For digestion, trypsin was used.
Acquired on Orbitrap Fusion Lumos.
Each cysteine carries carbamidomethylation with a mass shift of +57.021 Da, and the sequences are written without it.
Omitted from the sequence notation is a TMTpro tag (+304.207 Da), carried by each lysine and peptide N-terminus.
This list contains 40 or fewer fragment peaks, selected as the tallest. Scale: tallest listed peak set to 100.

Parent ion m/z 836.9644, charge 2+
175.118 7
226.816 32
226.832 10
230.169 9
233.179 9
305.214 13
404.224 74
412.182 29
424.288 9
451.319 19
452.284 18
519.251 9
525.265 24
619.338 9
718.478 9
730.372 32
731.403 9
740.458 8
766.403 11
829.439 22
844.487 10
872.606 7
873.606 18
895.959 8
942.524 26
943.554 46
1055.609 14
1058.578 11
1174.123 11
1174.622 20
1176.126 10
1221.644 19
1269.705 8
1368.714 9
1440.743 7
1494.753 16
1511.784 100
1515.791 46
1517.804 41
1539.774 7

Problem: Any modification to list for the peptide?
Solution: No, none to report.

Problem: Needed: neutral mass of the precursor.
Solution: The calculation (m/z − 1.00728) × 2 returns 1671.914 Da.

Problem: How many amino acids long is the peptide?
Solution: It contains 12 residues.

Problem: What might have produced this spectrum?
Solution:
* FYDVLLVDTAGR (very high, 99%)

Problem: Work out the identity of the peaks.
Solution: 175.118 is y1 +R | 404.224 is y4 +TAG | 519.251 is y5 +D | 731.403 is y7 +LV | 844.487 is y8 +L | 943.554 is y9 +V | 1058.578 is y10 +D | 1221.644 is y11 +Y | 452.284 is b1 +F | 730.372 is b3 +YD | 829.439 is b4 +V | 942.524 is b5 +L | 1055.609 is b6 +L | 1269.705 is b8 +VD | 424.288 is a1 | 305.214 is cleaved tag

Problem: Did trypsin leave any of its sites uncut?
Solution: No.